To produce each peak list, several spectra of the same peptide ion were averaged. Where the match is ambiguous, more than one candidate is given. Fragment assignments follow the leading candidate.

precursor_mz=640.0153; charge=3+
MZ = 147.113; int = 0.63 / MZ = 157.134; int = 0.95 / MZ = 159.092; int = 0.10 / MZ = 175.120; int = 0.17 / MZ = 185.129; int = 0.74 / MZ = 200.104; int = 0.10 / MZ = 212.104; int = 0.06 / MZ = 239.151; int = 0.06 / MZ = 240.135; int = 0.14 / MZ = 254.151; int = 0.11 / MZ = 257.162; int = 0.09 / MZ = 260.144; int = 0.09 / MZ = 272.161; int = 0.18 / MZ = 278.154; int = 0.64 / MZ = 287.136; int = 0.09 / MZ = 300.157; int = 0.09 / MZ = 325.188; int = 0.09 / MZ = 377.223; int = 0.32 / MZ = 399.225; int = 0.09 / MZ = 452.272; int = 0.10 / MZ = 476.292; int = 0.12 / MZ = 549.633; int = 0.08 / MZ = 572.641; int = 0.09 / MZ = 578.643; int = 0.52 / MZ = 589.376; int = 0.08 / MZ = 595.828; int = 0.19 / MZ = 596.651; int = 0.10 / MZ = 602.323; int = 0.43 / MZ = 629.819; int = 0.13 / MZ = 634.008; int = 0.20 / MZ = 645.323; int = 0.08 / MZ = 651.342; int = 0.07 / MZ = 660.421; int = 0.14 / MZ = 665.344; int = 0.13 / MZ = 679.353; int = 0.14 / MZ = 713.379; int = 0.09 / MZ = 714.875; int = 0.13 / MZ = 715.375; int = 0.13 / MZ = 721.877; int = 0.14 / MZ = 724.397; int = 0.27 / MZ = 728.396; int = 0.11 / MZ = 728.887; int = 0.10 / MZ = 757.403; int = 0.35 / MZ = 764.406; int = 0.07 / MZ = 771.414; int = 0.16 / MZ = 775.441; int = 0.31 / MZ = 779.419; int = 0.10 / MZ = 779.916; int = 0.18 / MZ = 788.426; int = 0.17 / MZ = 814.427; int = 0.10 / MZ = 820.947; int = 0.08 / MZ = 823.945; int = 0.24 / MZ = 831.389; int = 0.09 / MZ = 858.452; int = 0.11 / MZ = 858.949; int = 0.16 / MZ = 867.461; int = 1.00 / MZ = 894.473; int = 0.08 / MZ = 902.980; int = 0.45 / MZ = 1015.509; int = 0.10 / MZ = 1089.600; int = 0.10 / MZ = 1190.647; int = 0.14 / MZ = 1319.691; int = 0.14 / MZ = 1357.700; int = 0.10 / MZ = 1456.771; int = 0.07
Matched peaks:
867.461: y16 2+
157.134: a2
185.129: b2
278.154: y2
147.113: y1
578.643: y16 3+
902.980: y17 2+
602.323: y17 3+
377.223: y3
775.441: y7
724.397: y13 2+
823.945: y15 2+
634.008: precursor-H2O 3+
595.828: y11 2+
779.916: y14-NH3 2+
272.161: b3
788.426: y14 2+
858.949: y16-NH3 2+
771.414: b15 2+
721.877: b14 2+
1190.647: y11
1319.691: y12
629.819: b12 2+
665.344: b13 2+
476.292: y4
858.452: y16-H2O 2+
728.396: b7
254.151: b3-H2O
200.104: internal AQ
1089.600: y10
452.272: y8 2+
1015.509: b10
779.419: y14-H2O 2+
260.144: y2-H2O
325.188: b4-H2O
287.136: internal SAQ
300.157: internal DAL
399.225: internal DALV
257.162: internal QK
589.376: y5
820.947: b16 2+
549.633: y15 3+
894.473: y17-NH3 2+
651.342: y12-H2O 2+
Best candidate: LASAQKETGEKDALVVMK (0.99)
Calculated monoisotopic mass: 1917.0241 Da | Explained intensity: 81% | Bonds covered: 16 of 17 | From protein: Acetyl-coenzyme A carboxylase carboxyl transferase subunit beta (accD, P0A9Q5) | Location: 95-112 | Order not fixed by the main ion series: G9-E10

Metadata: The material is from Escherichia coli. The experiment used HCD for fragmentation.